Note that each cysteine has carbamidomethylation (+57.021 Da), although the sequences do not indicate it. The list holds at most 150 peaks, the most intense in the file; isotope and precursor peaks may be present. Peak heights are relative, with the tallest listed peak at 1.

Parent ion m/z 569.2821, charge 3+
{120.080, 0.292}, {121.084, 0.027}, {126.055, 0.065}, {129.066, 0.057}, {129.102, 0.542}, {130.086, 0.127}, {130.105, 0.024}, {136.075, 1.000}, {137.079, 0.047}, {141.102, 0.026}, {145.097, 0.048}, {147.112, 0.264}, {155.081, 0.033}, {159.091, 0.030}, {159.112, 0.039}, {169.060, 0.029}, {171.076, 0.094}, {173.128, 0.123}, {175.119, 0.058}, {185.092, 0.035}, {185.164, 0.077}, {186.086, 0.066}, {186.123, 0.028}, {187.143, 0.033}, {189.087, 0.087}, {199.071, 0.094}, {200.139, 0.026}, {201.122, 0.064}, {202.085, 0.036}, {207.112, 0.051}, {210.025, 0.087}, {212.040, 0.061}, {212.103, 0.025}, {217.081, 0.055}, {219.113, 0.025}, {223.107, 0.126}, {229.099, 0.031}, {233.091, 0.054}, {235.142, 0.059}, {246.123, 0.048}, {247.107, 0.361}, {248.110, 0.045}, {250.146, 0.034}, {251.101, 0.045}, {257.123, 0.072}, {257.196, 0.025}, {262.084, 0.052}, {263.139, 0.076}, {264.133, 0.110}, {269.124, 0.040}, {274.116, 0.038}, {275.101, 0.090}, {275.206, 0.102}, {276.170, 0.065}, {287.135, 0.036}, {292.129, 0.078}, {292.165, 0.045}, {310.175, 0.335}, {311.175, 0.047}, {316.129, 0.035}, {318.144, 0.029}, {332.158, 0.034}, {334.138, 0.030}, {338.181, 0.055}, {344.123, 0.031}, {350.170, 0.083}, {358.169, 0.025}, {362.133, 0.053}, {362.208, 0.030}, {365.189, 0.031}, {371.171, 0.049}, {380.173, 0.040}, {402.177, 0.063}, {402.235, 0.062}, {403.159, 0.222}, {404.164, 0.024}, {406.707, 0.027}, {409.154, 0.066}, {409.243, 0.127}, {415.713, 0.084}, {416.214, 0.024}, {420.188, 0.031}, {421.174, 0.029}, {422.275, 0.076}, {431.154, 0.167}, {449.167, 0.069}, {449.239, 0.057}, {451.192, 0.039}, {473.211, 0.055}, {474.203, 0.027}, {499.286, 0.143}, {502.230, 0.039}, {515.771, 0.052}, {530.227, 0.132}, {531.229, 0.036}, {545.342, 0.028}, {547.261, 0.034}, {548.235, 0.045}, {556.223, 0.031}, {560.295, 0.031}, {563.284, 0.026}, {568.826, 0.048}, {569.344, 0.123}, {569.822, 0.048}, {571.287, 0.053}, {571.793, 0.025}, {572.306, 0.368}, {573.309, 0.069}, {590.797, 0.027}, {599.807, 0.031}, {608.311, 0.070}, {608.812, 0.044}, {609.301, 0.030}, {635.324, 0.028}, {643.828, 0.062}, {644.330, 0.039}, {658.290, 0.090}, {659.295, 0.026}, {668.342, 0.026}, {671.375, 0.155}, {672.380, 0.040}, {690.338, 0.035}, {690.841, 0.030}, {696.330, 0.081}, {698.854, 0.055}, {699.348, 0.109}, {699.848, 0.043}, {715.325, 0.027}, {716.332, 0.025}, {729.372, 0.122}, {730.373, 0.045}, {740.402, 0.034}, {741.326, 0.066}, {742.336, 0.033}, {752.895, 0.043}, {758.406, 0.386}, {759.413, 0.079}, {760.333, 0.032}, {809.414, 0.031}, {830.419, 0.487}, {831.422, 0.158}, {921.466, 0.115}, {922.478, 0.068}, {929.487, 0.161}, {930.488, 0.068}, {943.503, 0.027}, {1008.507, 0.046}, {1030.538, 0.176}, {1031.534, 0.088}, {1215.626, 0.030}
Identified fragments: 136.075: Imm-Y, 129.102: y1-18, 830.419: y6, 120.080: Imm-F, 147.112: y1, 403.159: b3-17, 1030.538: y8, 929.487: y7, 831.422: y6 iso1, 130.086: y1-17, 173.128: internal TV-28, 729.372: y5, 264.133: a2, 699.348: y12-17^2, 275.206: y2, 275.101: b2-17, 658.290: b6-18, 1031.534: y8 iso1, 415.713: y6^2, 292.129: b2, 422.275: y3, 257.123: internal QAG, 608.311: y10^2, 930.488: y7 iso1, 186.086: internal GQ, 409.154: internal TCF, 276.170: internal FK, 201.122: internal TV, 402.177: b3-18, 643.828: y11^2, 129.066: internal AG, 698.854: y12-18^2, 473.211: b4-18, 571.287: y9-17^2, 262.084: internal TC, 515.771: y8^2, 137.079: Imm-Y iso1, 730.373: y5 iso1, 608.812: y10^2 iso1, 699.848: y12-17^2 iso1, 269.124: internal GQT-18, 644.330: y11^2 iso1, 274.116: b2-18, 287.135: internal GQT, 420.188: b3, 556.223: internal TCFF, 365.189: y5^2, 121.084: Imm-F iso1, 406.707: y6-18^2, 659.295: b6-18 iso1, 571.793: y9-17^2 iso1, 257.196: y2-18, 358.169: internal AGQT, 404.164: b3-17 iso1, 416.214: y6^2 iso1, 130.105: y1-18 iso1
Peptide call: QYQAGQTVTCFFKK
Conf.: 99%
Error: -2.9 ppm; Intensity explained: 50%; Cleavages seen: 10 of 13; From protein: Protein RRP5 homolog (Pdcd11, Q6NS46); Location: 1156-1169; Taxon: Mus musculus; Precursor neutral mass: 1704.824 Da; Order not fixed by the main ion series: Q1-Y2, G5-Q6, C10-F11

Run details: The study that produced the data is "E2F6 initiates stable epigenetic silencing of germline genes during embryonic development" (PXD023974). The origin of the sample is Mus musculus. Conditions of this sample: strain: E14TG2a embryonic stem cells; material: nuclear extract; genotype: control (no tagged E2F6); treatment: anti-HA immunoprecipitation. The mass spectrometer was Q Exactive Plus.